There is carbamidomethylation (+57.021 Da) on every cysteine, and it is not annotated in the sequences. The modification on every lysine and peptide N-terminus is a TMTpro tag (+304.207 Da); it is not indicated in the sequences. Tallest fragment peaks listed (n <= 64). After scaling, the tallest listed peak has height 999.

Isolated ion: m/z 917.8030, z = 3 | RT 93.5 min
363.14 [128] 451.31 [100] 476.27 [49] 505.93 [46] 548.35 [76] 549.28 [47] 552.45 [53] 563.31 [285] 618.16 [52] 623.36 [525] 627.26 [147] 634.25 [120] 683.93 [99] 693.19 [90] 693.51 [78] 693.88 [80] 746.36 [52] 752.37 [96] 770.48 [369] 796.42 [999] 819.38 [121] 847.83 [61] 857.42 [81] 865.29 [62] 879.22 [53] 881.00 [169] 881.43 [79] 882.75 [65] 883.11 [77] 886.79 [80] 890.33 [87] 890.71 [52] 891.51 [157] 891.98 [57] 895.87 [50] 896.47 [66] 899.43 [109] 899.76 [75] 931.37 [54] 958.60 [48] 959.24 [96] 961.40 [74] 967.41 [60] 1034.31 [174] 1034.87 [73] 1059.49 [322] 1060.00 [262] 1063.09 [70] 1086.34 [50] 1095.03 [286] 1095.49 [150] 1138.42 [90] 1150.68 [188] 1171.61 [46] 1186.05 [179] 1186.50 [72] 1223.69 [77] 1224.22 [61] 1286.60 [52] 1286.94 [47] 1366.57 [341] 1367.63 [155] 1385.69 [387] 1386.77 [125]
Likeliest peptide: APDGTYTGDALPVDLAANAASLGMR (confidence 0.90)
Modified residues: only the fixed ones | Theoretical neutral mass: 2750.3870 Da | Mass error: +0.1 ppm | Matched intensity: 42% | Cleavages seen: 10 of 24 | Protein's organism: Streptomyces formicae | Precursor neutral mass: 2750.387 Da | Residues the ladder does not order: A1-T5, Y6-L11, P12-L15, N18-A19, M24-R25
Labelled peaks:
* 363.14 = y3
* 476.27 = y4
* 563.31 = y5
* 627.26 = b4-H2O
* 634.25 = y6
* 683.93 = b11++
* 693.19 = y14++
* 746.36 = b5
* 819.38 = y8
* 881.43 = a6
* 890.33 = y9
* 891.51 = b6-H2O
* 895.87 = b15++
* 931.37 = b16++
* 961.40 = y10
* 1059.49 = b19++
* 1095.03 = b20++
* 1138.42 = b21++
* 1171.61 = y12-H2O
* 1186.05 = b22-H2O++
* 1223.69 = b23++
* 1366.57 = b11
* 1367.63 = b11 iso1
* 1385.69 = y14
* 1386.77 = y14 iso1

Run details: Species of origin: Streptomyces formicae. Conditions of this sample: material: whole-cell biomass; medium: SFM agar; time: 5 days growth. enzyme=trypsin. Instrument = Orbitrap Eclipse; fragmentation = CID. Low-resolution MS/MS; allow 0.5 m/z on fragment masses.